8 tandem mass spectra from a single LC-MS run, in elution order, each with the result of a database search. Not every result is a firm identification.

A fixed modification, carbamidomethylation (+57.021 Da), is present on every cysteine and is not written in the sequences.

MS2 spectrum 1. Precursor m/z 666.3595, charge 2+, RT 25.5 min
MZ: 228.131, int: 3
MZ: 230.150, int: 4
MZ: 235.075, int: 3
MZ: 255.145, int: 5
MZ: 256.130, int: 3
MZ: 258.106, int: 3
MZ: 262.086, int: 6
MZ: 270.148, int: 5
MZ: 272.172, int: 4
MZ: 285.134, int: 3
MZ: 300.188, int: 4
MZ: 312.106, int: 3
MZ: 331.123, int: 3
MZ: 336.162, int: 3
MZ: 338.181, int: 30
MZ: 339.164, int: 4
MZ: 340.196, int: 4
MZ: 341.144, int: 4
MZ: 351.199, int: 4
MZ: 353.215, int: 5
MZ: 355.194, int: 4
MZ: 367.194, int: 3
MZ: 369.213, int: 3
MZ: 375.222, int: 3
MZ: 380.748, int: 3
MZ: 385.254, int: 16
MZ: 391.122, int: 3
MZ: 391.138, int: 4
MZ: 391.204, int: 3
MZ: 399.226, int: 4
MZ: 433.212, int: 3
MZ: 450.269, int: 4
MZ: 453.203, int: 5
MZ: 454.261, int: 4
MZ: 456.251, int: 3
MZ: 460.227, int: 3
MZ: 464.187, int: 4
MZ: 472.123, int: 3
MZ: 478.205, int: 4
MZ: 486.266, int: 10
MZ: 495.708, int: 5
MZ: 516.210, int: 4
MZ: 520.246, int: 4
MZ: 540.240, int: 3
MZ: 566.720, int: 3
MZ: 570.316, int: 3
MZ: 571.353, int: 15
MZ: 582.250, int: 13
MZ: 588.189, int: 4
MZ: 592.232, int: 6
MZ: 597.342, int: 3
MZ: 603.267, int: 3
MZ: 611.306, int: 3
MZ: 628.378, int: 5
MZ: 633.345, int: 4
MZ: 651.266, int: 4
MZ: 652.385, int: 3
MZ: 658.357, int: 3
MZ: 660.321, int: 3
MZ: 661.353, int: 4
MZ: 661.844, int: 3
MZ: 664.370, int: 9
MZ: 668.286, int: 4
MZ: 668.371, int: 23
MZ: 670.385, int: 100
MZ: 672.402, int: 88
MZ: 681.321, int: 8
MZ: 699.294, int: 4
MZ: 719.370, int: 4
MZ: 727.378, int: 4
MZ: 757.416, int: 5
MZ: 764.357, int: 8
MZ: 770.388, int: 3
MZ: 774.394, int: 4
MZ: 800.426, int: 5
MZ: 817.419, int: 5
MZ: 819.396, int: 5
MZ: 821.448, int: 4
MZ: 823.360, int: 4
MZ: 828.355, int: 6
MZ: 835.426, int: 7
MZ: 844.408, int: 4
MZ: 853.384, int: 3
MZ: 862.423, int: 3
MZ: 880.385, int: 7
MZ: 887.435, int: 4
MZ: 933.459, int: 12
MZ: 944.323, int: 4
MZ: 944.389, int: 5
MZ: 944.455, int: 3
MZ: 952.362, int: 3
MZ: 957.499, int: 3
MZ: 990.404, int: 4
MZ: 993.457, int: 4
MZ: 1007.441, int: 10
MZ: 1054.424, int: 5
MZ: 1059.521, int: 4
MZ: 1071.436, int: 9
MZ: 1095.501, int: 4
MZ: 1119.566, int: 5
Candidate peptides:
1) IVSVASNASQDIK (0.90)
Matched peaks: b3 at 300.188; y3 at 375.222; y6 at 661.353; y8-H2O at 844.408; y8 at 862.423; y9 at 933.459; b10 at 957.499; y11 at 1119.566
Probably co-isolated: NM(+15.99)QDM(+15.99)VEDYR, charge 2, m/z 666.76; its peaks: b2 at 262.086; y2 at 338.181; y4 at 582.250; y5 at 681.321; y6 at 828.355; y8 at 1071.436

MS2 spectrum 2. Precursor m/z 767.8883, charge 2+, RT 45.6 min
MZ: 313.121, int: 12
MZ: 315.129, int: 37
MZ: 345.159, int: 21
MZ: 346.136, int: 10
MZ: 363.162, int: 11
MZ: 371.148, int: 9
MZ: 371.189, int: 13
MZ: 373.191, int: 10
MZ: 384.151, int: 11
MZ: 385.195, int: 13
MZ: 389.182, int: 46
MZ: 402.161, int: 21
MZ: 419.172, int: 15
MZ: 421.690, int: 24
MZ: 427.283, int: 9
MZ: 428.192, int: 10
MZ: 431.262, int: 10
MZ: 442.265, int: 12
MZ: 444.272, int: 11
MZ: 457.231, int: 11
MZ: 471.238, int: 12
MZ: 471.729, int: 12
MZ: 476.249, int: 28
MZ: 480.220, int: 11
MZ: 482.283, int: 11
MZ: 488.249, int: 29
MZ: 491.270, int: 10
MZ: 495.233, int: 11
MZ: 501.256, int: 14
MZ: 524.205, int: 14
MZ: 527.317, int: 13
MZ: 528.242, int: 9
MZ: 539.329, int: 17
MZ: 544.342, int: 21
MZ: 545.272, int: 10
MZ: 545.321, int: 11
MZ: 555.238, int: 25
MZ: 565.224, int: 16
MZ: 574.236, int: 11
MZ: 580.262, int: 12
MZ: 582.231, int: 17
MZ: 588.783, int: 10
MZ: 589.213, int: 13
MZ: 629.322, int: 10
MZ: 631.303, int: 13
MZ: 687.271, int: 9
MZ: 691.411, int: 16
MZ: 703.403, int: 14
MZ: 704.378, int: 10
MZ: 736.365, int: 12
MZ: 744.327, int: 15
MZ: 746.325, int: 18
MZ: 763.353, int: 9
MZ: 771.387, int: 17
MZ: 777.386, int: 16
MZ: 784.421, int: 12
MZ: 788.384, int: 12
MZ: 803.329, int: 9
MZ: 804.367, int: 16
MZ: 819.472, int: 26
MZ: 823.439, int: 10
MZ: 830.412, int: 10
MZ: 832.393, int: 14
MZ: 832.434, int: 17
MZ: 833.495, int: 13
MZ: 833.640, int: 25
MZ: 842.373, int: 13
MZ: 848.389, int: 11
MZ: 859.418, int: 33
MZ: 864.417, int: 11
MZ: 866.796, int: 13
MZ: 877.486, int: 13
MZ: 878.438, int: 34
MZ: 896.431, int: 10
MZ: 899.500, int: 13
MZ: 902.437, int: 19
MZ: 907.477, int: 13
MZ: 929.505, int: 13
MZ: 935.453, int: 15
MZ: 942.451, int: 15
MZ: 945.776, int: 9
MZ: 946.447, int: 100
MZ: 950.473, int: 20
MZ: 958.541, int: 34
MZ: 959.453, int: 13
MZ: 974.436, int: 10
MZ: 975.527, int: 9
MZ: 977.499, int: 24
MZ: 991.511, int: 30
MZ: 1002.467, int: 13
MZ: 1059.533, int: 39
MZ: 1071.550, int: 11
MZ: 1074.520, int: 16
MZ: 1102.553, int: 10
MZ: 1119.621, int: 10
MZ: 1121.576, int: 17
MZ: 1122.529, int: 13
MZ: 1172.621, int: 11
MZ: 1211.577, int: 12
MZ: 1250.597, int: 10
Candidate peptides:
1) FSQLLSLDTEEPR (0.99)
Matched peaks: b3-H2O at 345.159; b3-NH3 at 346.136; b3 at 363.162; y7-NH3^2+ at 421.690; b4 at 476.249; y5 at 631.303; y6 at 746.325; y7-NH3 at 842.373; y7 at 859.418; y8 at 946.447; y9 at 1059.533; y10 at 1172.621

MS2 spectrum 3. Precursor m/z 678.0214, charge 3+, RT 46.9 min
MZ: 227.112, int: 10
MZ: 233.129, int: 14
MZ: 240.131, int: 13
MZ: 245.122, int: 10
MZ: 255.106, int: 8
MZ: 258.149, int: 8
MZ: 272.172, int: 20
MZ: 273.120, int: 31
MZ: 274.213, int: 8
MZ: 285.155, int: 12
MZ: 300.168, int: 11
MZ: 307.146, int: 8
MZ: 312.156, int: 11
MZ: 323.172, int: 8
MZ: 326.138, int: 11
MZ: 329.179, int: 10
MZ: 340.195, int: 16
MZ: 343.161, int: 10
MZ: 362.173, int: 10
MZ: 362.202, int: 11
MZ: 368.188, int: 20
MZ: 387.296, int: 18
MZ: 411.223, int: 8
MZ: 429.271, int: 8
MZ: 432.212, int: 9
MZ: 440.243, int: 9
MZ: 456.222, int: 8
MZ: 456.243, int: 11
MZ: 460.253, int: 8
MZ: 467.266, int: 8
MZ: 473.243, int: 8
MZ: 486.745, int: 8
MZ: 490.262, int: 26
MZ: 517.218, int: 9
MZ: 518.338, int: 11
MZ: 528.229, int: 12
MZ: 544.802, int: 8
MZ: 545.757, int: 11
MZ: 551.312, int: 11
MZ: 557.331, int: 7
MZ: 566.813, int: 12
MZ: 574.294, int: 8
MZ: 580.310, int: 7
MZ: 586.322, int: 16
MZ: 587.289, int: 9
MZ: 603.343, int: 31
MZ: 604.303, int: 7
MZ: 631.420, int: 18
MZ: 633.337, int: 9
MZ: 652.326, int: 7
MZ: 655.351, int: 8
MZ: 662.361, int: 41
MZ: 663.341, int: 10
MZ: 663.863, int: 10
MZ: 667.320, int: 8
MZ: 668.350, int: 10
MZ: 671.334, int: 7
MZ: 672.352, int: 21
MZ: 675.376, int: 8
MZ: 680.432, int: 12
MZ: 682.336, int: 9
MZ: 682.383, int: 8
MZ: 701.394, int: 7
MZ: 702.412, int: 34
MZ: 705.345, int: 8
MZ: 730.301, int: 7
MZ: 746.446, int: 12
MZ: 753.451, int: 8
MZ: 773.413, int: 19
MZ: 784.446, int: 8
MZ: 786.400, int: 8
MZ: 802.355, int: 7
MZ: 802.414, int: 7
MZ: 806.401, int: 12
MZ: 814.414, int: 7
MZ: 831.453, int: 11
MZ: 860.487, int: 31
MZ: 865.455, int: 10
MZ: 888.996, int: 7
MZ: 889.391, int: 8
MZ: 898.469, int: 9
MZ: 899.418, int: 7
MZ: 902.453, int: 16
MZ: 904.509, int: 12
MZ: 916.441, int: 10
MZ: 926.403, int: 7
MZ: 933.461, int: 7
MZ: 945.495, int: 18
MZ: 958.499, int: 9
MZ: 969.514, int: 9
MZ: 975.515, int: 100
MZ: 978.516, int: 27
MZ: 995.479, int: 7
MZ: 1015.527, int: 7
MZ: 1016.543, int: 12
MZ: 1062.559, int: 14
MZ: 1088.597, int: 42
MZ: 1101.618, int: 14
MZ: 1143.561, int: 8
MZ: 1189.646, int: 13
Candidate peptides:
1) VSASLQTLSEANEVIQSQK (0.99)
Matched peaks: b3-H2O at 240.131; b3 at 258.149; y3 at 362.202; b5-H2O at 440.243; y4-NH3 at 473.243; y4 at 490.262; b6 at 586.322; y5 at 603.343; precursor-NH3^3+ at 672.352; y6 at 702.412; y7 at 831.453; y8 at 945.495; y18-NH3^2+ at 958.499

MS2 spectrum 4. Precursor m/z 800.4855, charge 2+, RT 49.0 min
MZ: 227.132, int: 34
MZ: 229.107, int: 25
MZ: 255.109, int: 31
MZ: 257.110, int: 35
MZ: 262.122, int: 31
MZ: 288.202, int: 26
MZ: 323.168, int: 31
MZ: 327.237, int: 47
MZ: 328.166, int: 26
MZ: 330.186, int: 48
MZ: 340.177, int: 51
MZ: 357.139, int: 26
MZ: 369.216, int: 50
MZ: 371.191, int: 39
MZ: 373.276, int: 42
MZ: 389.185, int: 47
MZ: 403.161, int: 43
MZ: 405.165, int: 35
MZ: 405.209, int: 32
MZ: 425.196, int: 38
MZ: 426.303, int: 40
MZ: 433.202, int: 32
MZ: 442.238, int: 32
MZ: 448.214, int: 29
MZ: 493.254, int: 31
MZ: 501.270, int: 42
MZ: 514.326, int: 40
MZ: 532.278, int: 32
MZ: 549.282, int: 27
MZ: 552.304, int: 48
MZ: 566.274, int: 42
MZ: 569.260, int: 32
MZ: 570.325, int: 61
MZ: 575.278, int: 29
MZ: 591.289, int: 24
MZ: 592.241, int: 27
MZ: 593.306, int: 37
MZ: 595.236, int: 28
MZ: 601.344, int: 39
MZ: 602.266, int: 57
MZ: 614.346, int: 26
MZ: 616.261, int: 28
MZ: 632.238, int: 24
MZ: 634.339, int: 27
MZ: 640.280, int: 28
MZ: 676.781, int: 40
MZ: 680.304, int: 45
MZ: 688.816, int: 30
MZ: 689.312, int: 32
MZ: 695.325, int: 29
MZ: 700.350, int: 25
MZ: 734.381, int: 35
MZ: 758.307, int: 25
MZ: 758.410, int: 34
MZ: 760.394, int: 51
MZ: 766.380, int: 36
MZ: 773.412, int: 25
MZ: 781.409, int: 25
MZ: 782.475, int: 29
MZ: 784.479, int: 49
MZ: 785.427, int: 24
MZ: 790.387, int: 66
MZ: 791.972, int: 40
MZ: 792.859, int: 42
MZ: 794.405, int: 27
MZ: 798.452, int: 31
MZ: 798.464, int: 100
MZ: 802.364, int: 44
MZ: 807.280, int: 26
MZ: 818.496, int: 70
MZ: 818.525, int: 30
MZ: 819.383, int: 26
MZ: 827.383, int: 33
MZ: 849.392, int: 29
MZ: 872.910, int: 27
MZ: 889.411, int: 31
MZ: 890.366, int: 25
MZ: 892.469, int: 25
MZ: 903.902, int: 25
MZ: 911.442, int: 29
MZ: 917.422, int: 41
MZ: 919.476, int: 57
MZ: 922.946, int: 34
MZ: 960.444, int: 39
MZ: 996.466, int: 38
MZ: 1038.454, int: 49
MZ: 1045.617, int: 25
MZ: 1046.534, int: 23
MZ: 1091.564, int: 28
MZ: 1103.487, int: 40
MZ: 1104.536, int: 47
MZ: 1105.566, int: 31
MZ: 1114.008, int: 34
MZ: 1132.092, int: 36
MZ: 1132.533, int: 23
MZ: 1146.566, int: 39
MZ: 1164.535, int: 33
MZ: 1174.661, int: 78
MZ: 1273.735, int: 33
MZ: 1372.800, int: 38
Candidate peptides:
1) KVVVENISSALSILK (0.90)
Matched peaks: b3 at 327.237; y3 at 373.276; b4 at 426.303; b12^2+ at 614.346; b7 at 782.475; precursor-NH3^2+ at 791.972; y8 at 818.496; y10 at 1045.617; y11 at 1174.661; y12 at 1273.735; y13 at 1372.800

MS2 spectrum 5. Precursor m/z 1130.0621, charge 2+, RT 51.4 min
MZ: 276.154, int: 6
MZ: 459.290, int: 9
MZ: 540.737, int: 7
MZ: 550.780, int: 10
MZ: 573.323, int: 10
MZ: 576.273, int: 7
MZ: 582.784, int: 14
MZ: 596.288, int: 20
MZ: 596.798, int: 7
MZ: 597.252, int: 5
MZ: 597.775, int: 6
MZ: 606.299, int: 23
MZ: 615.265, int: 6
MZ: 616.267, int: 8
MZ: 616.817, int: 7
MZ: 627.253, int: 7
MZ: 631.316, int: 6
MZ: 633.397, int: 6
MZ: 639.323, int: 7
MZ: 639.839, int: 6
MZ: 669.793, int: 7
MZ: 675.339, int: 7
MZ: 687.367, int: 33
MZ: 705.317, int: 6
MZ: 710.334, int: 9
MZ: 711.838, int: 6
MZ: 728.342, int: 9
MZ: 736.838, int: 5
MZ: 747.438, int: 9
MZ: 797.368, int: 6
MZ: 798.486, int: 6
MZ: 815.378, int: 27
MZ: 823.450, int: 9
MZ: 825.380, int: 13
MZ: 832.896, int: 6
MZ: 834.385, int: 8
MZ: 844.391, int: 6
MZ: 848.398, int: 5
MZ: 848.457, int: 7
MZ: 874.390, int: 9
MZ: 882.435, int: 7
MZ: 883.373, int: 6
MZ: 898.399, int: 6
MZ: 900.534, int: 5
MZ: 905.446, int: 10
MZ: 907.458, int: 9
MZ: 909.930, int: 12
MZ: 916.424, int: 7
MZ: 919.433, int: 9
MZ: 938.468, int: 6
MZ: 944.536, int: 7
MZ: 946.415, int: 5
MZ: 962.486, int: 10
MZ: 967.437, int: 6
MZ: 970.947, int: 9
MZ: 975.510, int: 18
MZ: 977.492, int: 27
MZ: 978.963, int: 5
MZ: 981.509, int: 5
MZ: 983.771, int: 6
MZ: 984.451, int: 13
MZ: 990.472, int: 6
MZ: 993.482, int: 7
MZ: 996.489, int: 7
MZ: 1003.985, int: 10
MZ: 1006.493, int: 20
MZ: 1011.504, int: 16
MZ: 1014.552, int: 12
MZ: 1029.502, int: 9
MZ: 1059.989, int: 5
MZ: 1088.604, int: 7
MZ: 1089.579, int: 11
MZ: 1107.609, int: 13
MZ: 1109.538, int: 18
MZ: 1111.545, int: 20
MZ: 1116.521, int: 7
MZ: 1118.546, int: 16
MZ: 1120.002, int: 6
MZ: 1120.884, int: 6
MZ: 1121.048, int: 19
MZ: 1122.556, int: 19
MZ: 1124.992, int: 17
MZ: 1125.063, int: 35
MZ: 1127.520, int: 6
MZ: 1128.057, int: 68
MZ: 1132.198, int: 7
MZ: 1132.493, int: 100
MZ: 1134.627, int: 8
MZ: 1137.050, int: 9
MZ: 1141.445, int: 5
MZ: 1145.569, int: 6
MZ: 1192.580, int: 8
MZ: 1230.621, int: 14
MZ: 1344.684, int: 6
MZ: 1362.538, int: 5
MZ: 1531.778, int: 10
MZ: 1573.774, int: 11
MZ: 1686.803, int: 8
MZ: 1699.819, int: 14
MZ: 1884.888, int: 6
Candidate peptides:
1) EVEEQISTLSEEVVNPTVEK (0.99)
Matched peaks: y2 at 276.154; y5 at 573.323; b5-H2O at 597.252; b5 at 615.265; y6 at 687.367; b6-H2O at 710.334; b6 at 728.342; b7-H2O at 797.368; b7 at 815.378; b8-H2O at 898.399; b8 at 916.424; b9-H2O at 1011.504; y9 at 1014.552; b9 at 1029.502; b10 at 1116.521; precursor-H2O^2+ at 1121.048; y11 at 1230.621; y14 at 1531.778; b15 at 1686.803; b17 at 1884.888

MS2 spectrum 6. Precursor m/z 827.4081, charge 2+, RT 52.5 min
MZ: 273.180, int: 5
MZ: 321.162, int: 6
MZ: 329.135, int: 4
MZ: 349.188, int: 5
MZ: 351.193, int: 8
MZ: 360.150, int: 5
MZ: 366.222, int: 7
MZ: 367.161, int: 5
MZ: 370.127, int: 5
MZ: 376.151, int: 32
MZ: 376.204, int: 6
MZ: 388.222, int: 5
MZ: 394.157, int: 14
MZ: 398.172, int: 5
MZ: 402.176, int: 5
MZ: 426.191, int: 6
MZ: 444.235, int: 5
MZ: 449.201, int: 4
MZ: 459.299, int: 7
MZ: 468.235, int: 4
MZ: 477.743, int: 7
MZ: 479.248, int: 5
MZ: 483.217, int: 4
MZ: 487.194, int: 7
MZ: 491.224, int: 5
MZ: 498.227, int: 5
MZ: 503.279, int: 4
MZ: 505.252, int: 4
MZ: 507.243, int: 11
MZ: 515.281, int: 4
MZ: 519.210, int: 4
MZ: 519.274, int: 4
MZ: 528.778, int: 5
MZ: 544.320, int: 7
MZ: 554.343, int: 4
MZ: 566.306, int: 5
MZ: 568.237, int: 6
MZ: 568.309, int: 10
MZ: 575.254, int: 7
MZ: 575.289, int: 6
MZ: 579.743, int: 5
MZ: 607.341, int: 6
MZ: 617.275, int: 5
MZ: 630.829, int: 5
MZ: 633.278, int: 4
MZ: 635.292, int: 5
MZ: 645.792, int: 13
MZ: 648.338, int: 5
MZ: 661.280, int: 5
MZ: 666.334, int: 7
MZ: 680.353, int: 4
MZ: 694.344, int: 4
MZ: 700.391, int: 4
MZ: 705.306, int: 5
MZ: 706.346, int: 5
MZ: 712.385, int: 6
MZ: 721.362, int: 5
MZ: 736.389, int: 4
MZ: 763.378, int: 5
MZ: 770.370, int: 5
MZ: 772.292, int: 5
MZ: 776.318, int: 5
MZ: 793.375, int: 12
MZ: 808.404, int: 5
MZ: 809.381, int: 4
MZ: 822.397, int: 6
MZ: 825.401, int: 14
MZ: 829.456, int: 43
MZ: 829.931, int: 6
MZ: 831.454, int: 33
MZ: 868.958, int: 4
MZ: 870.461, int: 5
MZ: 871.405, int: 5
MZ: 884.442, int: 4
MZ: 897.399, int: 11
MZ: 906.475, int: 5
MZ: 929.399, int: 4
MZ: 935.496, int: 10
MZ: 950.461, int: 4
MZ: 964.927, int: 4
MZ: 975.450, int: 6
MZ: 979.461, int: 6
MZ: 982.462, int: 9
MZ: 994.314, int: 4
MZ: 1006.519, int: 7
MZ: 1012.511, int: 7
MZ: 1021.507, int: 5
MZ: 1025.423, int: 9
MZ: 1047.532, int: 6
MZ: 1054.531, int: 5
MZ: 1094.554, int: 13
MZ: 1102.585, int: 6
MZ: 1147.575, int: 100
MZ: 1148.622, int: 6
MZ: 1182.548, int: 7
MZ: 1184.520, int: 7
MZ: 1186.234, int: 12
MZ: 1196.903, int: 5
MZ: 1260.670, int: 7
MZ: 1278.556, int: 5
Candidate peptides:
1) ETYLPDLNEIYQR (0.90)
Matched peaks: b3-H2O at 376.151; b3 at 394.157; a4 at 479.248; b4 at 507.243; y10^2+ at 630.829; y6 at 822.397; y7 at 935.496; y9 at 1147.575; y10 at 1260.670

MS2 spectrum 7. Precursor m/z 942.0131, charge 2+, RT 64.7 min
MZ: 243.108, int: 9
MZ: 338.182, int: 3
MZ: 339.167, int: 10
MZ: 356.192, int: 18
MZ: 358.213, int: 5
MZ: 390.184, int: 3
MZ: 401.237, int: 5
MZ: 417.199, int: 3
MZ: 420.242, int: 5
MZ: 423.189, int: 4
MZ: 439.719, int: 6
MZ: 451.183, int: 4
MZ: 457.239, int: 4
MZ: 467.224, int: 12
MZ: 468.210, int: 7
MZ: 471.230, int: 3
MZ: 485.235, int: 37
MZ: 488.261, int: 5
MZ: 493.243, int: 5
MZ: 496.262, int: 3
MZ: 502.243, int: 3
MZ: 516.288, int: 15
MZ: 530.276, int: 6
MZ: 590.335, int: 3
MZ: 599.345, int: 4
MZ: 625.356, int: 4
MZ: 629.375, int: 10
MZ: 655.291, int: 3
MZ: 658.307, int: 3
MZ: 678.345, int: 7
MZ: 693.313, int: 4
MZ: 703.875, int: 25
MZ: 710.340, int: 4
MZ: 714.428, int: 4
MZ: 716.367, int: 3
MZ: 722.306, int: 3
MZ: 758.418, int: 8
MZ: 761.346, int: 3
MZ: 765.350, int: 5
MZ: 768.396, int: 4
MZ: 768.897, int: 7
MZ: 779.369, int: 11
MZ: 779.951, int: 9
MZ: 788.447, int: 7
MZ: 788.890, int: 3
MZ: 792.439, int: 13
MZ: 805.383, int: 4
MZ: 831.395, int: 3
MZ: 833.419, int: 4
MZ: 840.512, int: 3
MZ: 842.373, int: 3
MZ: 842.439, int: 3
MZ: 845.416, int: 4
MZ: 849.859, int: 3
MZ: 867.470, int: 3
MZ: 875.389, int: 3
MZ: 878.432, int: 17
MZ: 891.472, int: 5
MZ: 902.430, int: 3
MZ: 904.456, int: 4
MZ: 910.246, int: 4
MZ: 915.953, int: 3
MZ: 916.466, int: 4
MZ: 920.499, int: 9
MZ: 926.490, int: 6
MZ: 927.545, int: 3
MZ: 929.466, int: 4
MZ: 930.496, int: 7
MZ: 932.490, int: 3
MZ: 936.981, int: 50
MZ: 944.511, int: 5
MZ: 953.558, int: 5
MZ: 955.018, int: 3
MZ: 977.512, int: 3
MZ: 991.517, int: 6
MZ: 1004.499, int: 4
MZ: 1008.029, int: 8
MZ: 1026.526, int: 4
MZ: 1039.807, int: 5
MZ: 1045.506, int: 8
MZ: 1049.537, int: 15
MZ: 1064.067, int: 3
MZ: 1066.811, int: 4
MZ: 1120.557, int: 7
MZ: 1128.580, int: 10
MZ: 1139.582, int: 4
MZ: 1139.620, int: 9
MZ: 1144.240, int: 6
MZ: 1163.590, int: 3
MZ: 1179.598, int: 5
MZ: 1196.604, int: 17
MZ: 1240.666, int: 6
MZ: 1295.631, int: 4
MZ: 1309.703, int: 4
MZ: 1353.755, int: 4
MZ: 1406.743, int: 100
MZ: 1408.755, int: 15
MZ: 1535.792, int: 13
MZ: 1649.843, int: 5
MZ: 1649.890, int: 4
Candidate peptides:
1) LSTDILTGENPLPIPFR (0.90)
Matched peaks: b4 at 417.199; b5 at 530.276; b6-H2O at 625.356; y5 at 629.375; y8 at 953.558; y10 at 1139.620; y11 at 1240.666; y12 at 1353.755

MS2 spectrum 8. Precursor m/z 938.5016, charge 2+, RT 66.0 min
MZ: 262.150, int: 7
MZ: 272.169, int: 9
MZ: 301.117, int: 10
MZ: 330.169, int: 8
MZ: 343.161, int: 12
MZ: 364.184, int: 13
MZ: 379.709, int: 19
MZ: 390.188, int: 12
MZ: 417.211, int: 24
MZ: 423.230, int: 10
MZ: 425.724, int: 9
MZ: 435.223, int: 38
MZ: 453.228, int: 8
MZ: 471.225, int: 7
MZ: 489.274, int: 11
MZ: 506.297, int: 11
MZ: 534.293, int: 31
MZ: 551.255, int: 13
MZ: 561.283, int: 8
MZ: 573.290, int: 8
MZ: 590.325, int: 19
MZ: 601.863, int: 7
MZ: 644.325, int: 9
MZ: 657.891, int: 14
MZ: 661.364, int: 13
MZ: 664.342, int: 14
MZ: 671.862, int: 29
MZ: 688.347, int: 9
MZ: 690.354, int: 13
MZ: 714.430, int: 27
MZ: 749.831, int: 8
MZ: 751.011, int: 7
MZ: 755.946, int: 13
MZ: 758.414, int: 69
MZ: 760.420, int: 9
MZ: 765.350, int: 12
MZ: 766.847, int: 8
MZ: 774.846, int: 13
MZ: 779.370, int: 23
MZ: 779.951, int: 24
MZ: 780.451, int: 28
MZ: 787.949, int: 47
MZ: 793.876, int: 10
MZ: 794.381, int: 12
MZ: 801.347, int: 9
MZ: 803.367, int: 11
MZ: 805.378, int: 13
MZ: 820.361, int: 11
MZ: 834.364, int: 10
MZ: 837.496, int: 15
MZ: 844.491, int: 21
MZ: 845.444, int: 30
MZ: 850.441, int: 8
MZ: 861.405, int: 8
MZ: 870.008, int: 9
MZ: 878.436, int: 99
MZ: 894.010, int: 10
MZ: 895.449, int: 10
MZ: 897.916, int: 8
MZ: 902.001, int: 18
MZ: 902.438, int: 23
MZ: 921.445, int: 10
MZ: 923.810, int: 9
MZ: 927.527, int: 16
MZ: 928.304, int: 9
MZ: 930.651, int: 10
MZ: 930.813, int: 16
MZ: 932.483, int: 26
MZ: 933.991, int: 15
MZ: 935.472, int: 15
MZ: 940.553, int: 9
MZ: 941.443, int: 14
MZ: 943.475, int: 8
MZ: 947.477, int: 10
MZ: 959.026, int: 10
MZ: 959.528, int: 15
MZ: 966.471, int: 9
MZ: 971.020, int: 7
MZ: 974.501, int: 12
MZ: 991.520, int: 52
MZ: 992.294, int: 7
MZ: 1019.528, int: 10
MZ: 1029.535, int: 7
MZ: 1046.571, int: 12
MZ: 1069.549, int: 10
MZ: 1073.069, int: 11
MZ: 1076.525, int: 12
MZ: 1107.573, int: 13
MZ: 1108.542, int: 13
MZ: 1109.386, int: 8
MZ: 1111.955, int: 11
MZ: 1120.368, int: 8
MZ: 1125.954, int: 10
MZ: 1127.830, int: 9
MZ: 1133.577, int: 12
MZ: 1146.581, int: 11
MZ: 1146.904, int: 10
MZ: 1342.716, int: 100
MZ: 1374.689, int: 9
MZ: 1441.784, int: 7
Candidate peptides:
1) AVTYVPQAEVLWLMGAK (0.60)
2) none of these (0.40)
Matched peaks: b4-H2O at 417.211; b4 at 435.223; a5 at 506.297; b5 at 534.293; y12^2+ at 671.862; y6-NH3 at 688.347; y9-NH3 at 1029.535; y9 at 1046.571; y12 at 1342.716; y13 at 1441.784

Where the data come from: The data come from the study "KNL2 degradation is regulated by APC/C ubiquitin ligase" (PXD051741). The sample was sourced from Arabidopsis thaliana. Experimental condition: extract: IgG bead affinity purification, in-gel tryptic digest. Digestion of the proteins employed trypsin. The instrument used was maXis.